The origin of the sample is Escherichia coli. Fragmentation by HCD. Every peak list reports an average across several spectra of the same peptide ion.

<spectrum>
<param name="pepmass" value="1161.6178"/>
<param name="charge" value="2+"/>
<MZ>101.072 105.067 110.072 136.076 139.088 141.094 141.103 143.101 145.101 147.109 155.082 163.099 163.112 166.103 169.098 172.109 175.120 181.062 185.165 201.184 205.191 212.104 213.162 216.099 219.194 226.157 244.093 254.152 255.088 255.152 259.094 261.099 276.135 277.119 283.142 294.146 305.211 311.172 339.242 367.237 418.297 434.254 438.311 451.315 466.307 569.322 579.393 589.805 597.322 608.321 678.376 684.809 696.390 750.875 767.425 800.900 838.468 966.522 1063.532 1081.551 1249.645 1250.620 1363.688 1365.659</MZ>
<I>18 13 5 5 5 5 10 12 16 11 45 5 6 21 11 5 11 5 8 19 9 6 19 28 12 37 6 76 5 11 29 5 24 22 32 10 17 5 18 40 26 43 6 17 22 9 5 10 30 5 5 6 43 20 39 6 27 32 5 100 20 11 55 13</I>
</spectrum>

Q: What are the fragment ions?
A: 294.146 (y_2 +QF), 434.254 (b_1 +(+304.21)-E), 597.322 (b_2 +Y), 696.390 (b_3 +V), 767.425 (b_4 +A), 838.468 (b_5 +A), 966.522 (b_6 +Q), 1081.551 (b_7 +D), 1249.645 (b_9 +PA), 1363.688 (b_10 +N), 276.135 (y_2-H2O), 277.119 (y_2-NH3), 678.376 (b_3-H2O), 1063.532 (b_7-H2O), 569.322 (a_2), 254.152 (int. PGV), 283.142 (int. PAN), 367.237 (int. PGVL), 466.307 (int. PGVLV), 579.393 (int. PGVLVL), 101.072 (Imm-Q), 136.076 (Imm-Y), 305.211 (whole tag), 255.152 (int. PGV 13C)

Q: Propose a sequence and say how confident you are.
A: (+304.21)-EYVAAQDPANPGVLVLSQF
Reliability: 99%

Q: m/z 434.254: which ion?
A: Ion: b_1. m/z: 434.254. Corresponds to the first residue (E), charge 1+.

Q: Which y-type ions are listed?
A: y2.